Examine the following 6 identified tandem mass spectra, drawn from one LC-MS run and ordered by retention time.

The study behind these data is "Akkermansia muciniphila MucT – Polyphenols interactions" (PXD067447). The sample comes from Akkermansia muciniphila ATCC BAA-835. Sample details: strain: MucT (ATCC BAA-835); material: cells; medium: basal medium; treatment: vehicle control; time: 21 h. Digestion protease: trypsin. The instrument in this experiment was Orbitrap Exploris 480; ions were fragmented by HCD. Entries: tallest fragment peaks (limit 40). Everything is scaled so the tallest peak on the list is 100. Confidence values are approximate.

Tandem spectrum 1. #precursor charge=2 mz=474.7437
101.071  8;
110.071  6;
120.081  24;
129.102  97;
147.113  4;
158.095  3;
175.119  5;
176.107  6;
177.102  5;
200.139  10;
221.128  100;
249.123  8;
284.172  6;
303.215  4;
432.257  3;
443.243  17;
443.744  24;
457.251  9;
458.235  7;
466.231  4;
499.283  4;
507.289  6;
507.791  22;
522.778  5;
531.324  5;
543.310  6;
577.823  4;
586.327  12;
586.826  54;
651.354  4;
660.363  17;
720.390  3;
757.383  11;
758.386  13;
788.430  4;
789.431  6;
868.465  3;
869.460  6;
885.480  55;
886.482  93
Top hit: NNWHIHK
Confidence: 0.90
Could also be: -
PTMs: none; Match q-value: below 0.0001; Source protein: Carboxymuconolactone decarboxylase (Amuc_1806, B2UN13); Location: 167-173; Stretches of unproven order: W3-I5
Fragment assignments: {"110.071": "imm(H)", "129.102": "y(1)-H2O", "147.113": "y(1)", "284.172": "y(2)", "466.231": "p-NH3^2", "720.390": "y(5)"}
Looks chimeric with: TFSAKPQEVERK, charge 3, m/z 473.93; its peaks: b(2) 249.123, y(2) 303.215, y(3) 432.257, y(4) 531.324, y(5) 660.363, y(6) 788.430, y(7) 885.480

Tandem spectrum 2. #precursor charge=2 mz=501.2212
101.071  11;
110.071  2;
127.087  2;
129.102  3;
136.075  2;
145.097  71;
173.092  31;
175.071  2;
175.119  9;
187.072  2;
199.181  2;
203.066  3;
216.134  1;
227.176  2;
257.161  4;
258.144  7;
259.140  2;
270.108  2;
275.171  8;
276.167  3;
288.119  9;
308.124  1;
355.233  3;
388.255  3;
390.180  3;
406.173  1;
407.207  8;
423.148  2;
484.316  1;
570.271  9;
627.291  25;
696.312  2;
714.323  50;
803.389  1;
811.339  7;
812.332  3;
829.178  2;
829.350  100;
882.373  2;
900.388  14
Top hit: TADSGYMTR
Confidence: 0.99
Could also be: -
PTMs: none; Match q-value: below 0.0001; Source protein: DNA-directed RNA polymerase subunit beta' (rpoC, B2UQY1); Location: 792-800; Stretches of unproven order: none
Fragment assignments: {"136.075": "imm(Y)", "145.097": "a(2)", "173.092": "b(2)", "175.071": "int DS-CO", "175.119": "y(1)", "187.072": "int AD", "203.066": "int DS", "259.140": "y(2)-NH3", "270.108": "b(3)-H2O", "276.167": "y(2)", "288.119": "b(3)", "308.124": "int SGY", "390.180": "y(3)-NH3", "406.173": "y(7)-H2O^2", "407.207": "y(3)", "423.148": "int DSGY", "570.271": "y(4)", "627.291": "y(5)", "696.312": "y(6)-H2O", "714.323": "y(6)", "811.339": "y(7)-H2O", "812.332": "y(7)-NH3", "829.350": "y(7)", "882.373": "y(8)-H2O", "900.388": "y(8)"}

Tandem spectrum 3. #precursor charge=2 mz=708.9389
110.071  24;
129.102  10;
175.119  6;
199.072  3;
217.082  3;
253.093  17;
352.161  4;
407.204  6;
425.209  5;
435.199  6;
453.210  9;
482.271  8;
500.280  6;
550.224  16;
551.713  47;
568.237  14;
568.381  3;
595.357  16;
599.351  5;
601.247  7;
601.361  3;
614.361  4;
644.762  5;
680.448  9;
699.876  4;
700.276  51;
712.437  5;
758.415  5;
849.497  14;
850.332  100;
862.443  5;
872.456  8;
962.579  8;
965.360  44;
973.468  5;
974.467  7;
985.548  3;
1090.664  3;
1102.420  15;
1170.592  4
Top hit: VVQKLHLVPVER
Confidence: 0.99
Could also be: -
PTMs: none; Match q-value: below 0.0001; Source protein: Tryptophanase (Amuc_1995, B2UP35); Location: 26-37; Stretches of unproven order: V1-Q3, P9-E11
Fragment assignments: {"110.071": "imm(H)", "175.119": "y(1)", "482.271": "y(4)-H2O", "500.280": "y(4)", "568.381": "b(5)", "599.351": "y(5)", "601.361": "y(10)-NH3^2", "712.437": "y(6)", "849.497": "y(7)", "962.579": "y(8)", "1090.664": "y(9)"}

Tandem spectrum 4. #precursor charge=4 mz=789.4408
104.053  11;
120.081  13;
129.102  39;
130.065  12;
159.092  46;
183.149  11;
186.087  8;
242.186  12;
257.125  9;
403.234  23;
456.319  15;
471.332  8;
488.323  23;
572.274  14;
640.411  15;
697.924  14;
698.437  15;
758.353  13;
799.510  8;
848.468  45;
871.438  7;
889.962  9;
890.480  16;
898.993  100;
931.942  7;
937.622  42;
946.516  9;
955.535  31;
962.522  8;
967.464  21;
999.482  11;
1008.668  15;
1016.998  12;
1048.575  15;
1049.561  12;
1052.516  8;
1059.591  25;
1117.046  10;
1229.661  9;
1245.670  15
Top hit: LKFVPITMEWLTDGEDTGLAPGKKAPVLK
Confidence: 0.90
Could also be: -
PTMs: none; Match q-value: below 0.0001; Source protein: exo-alpha-sialidase (Amuc_0625, B2UPI5); Location: 391-419; Stretches of unproven order: L1-K2, F3-V4, P5-T7, M8-E9, D13-E15, T17-A20, P21-A25, P26-K29
Fragment assignments: {"104.053": "imm(M)", "120.081": "imm(F)", "129.102": "y(1)-H2O", "159.092": "imm(W)", "242.186": "b(2)", "456.319": "y(4)", "488.323": "b(4)", "572.274": "int PITME", "640.411": "y(13)^2", "697.924": "y(14)^2", "758.353": "int PITMEW", "799.510": "b(7)", "848.468": "y(17)^2", "890.480": "y(18)-NH3^2", "898.993": "y(18)^2", "937.622": "y(9)", "955.535": "y(19)^2", "1048.575": "y(20)^2", "1059.591": "b(9)", "1245.670": "b(10)"}

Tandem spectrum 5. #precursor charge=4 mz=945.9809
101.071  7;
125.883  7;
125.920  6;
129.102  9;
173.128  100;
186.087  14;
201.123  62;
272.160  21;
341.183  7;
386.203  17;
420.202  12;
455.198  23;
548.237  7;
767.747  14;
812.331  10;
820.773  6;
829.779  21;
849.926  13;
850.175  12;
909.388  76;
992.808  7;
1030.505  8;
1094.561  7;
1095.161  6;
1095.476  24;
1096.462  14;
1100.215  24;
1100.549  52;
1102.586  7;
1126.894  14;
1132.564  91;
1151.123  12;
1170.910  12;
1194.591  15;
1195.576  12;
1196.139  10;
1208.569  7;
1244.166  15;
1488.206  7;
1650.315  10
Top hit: TVANPPLIFNVNWFRKDKNGNFIWPGYGDNMR
Confidence: 0.90
Could also be: -
PTMs: none; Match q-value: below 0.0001; Source protein: Phosphoenolpyruvate carboxykinase [GTP] (pckG, B2URF0); Location: 491-522; Stretches of unproven order: T1-V2, P6-I8, F9-I23, G26-D29, N30-R32
Fragment assignments: {"173.128": "a(2)", "186.087": "int AN", "201.123": "b(2)", "272.160": "b(3)", "386.203": "b(4)", "420.202": "y(3)", "455.198": "y(8)^2", "548.237": "y(9)^2", "812.331": "y(7)", "909.388": "y(8)", "1095.476": "y(9)", "1100.215": "y(27)^3", "1100.549": "y(27)^3 13C", "1132.564": "y(28)^3", "1488.206": "y(24)^2"}

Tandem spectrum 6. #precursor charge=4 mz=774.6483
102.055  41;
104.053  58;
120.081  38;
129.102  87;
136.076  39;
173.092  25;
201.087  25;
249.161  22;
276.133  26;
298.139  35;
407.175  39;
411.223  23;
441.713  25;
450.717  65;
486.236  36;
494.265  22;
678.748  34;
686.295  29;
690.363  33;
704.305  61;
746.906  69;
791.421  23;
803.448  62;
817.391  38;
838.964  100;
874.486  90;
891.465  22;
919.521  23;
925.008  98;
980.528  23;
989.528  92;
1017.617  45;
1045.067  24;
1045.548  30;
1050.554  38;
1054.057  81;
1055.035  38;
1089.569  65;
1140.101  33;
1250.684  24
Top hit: QFMPAELTAEETAAILETVMKETGASAKK
Confidence: 0.99
Could also be: -
PTMs: none; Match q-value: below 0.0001; Source protein: GatB/YqeY domain protein (Amuc_0067, B2ULC3); Location: 99-127; Stretches of unproven order: Q1-F2, P4-E6, T18-V19, E22-K29
Fragment assignments: {"102.055": "imm(E)", "104.053": "imm(M)", "120.081": "imm(F)", "129.102": "y(1)-H2O", "173.092": "int TA", "201.087": "int AE", "276.133": "b(2)", "298.139": "int PAE", "407.175": "b(3)", "411.223": "int PAEL", "686.295": "b(6)-H2O", "690.363": "y(13)^2", "704.305": "b(6)", "746.906": "y(14)^2", "791.421": "y(8)", "803.448": "y(15)^2", "817.391": "b(7)", "838.964": "y(16)^2", "874.486": "y(17)^2", "919.521": "y(9)", "925.008": "y(18)^2", "980.528": "y(19)-H2O^2", "989.528": "y(19)^2", "1045.548": "y(20)-NH3^2", "1050.554": "y(10)", "1054.057": "y(20)^2", "1089.569": "y(21)^2", "1140.101": "y(22)^2", "1250.684": "y(12)"}